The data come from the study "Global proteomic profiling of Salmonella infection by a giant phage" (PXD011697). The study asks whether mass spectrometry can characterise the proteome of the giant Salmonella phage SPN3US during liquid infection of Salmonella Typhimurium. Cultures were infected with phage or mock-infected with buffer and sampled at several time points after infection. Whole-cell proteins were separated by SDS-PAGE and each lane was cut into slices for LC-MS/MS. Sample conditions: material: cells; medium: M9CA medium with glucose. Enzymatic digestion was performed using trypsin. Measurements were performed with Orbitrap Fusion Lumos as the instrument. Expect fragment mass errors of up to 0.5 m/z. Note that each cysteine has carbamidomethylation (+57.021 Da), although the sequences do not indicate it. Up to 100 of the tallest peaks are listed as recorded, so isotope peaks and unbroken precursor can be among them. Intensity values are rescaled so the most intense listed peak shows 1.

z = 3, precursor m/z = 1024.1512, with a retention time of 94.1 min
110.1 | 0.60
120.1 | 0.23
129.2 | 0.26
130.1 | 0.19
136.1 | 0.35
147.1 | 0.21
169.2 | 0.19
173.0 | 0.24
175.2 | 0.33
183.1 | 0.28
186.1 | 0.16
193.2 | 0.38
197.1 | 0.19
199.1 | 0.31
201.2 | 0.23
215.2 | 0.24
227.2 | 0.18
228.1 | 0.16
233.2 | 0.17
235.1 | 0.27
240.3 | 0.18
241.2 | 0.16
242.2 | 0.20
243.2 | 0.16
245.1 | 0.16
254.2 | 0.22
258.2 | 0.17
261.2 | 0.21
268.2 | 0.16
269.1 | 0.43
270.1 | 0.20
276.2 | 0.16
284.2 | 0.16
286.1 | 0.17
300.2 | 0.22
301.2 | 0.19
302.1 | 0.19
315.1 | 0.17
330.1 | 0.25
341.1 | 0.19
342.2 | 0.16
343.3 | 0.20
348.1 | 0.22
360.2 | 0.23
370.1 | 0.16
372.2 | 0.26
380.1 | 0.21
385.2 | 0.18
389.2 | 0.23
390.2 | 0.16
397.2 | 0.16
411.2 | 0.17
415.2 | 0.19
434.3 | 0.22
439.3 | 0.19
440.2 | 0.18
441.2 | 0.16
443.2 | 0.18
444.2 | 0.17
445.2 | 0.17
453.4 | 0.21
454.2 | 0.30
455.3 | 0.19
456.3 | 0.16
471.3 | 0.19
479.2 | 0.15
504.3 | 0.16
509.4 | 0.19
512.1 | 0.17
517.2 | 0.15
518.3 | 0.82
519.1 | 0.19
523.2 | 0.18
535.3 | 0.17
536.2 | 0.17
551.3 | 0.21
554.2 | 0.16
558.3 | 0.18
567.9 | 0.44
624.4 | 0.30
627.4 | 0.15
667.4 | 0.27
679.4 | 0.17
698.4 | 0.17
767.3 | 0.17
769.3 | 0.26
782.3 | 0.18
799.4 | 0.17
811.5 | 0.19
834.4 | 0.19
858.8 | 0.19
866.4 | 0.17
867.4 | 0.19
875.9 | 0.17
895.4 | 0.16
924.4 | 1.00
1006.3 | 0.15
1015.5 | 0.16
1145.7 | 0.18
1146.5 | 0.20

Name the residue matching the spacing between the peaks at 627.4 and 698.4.
With a residue mass of 71.0, alanine (A) matches the gap of 71.0.

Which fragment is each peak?
147.1 is y1, 667.4 is y5, 782.3 is y6, 895.4 is y7, 269.1 is b2, 370.1 is b3, 627.4 is b6, 698.4 is b7, 769.3 is b8, 518.3 is b10(2+), 567.9 is b11(2+), 624.4 is b12(2+), 867.4 is b17(2+), 110.1 is imm. H, 136.1 is imm. Y

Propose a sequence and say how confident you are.
HMTADAAAHEVIEGQATALEELDDEYLK
Estimated confidence: almost certain
Other candidates: -

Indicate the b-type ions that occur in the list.
b2, b3, b6, b7, b8, b10, b11, b12 and b17.

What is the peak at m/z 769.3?
m/z 769.3 is b8: the first 8 residues (HMTADAAA), charge 1+.